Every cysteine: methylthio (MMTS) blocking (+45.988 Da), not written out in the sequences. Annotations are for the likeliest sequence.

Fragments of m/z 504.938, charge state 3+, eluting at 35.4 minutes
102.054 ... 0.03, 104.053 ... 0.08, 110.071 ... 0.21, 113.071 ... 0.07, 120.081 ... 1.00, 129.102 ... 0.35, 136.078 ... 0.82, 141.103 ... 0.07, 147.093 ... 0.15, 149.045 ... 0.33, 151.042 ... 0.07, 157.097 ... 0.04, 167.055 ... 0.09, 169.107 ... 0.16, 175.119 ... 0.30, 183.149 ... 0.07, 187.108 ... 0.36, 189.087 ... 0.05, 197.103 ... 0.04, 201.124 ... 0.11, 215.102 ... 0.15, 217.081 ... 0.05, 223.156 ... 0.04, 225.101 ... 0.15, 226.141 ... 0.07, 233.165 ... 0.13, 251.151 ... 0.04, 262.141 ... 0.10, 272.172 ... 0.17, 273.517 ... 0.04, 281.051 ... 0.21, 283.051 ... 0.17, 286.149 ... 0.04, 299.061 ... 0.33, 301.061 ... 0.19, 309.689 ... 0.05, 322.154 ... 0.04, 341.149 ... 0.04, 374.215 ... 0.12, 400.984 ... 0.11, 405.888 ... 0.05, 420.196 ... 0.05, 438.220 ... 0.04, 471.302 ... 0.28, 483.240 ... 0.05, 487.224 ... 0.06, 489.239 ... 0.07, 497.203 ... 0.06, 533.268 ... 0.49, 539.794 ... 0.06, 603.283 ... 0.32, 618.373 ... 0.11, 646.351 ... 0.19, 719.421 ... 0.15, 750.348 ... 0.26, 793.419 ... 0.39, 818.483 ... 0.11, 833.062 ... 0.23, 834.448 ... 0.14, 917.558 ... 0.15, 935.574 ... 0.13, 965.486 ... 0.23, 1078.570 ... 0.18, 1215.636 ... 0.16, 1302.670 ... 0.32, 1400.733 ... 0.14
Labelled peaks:
- 175.119: y1 +R
- 272.172: y2 +P
- 471.302: y4 +AK
- 618.373: y5 +F
- 309.689: y5^2
- 719.421: y6 +T
- 834.448: y7 +D
- 965.486: y8 +M
- 1078.570: y9 +L
- 539.794: y9^2
- 1215.636: y10 +H
- 1302.670: y11 +S
- 183.149: a2
- 104.053: M immonium
- 110.071: H immonium
- 120.081: F immonium
Candidates:
1. LPSHLMDTFAKPR [0.99]
PTMs: none; Calculated monoisotopic mass: 1511.7919 Da; Bond coverage: 10 of 12; From protein: Uromodulin-like 1 (TECTA, A0AAD8DIN8); Location: 402-414

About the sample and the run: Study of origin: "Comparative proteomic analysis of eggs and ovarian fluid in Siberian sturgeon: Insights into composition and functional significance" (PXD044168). In terms of species, the sample is from Acipenser baerii. Protein cleavage by trypsin. These spectra were measured on Orbitrap Exploris 480.